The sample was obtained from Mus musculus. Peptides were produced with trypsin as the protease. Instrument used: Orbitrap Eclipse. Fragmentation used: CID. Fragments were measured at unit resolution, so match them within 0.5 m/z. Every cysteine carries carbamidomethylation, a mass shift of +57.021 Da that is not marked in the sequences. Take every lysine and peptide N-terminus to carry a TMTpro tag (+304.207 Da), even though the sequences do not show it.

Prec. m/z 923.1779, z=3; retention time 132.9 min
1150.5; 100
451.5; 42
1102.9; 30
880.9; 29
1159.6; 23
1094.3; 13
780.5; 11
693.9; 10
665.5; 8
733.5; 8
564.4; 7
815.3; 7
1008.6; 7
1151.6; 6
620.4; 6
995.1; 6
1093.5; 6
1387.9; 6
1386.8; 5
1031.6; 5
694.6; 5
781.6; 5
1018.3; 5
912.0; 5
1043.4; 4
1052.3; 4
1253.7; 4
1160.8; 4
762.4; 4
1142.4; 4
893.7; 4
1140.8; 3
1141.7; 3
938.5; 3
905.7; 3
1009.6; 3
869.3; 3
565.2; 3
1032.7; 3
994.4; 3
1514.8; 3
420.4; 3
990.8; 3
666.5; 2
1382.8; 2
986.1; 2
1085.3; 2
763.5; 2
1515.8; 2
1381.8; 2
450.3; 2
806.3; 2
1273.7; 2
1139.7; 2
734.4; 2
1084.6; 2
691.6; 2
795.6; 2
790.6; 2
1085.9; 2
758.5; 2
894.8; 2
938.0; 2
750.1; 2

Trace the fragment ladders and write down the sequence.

The precursor appears at m/z 923.1779 with charge 3+; its neutral mass is 2766.512 Da.

Series: y; read from: C-terminus; start: water plus a proton (19.018):
y1 451.5: +432.5 = K(+304.21)
y2 564.4: +112.9 = L/I
y3 665.5: +101.1 = T
y4 780.5: +115.0 = D
y5 893.7: +113.2 = L/I
y6 1008.6: +114.9 = D
y7 1139.7: +131.1 = M
y8 1253.7: +114.0 = N
y9 1381.8: +128.1 = Q
From the end of the y ladder to the whole peptide (MH+): 1385.7 = residues left unassigned

From the N-terminus, the b series, with one proton (1.007) as its origin:
b1 420.4: +419.4 = D with the terminal +304.21
b3 620.4: +200.0 = tentatively A + E, or L/I + S, or T + V, order unknown
b4 733.5: +113.1 = L/I
b(n) 1031.6: +298.1 = residues left unassigned
b(n) 1159.6: +128.0 = Q
b(n) 1273.7: +114.1 = N
b(n) 1386.8: +113.1 = L/I
b(n) 1514.8: +128.0 = Q

Partial sequence: D{200.0}L{298.1}QNLQNMDLDTLK. I and L are not distinguished.

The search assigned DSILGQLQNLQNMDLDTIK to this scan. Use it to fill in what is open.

200.0 = SI (calculated 200.116)
298.1 = GQL (calculated 298.164)
The whole peptide comes to 2766.508 Da, against 2766.512 measured.

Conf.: 99%
Explained peaks: b18-H2O 2+ (1150.5) | y1 (451.5) | b17 2+ (1102.9) | b13 2+ (880.9) | b8 (1159.6) | y4 (780.5) | b10 2+ (693.9) | y3 (665.5) | b4 (733.5) | y2 (564.4) | y6 (1008.6) | b3 (620.4) | b17-H2O 2+ (1093.5) | b10 iso1 (1387.9) | b10 (1386.8) | b7 (1031.6) | y4 iso1 (781.6) | y8 (1253.7) | b8 iso1 (1160.8) | y5 (893.7) | y6 iso1 (1009.6) | y2 iso1 (565.2) | b7 iso1 (1032.7) | b11 (1514.8) | b1 (420.4) | y3 iso1 (666.5) | b11 iso1 (1515.8) | y9 (1381.8) | b9 (1273.7) | y7 (1139.7) | b4 iso1 (734.4) | y5 iso1 (894.8)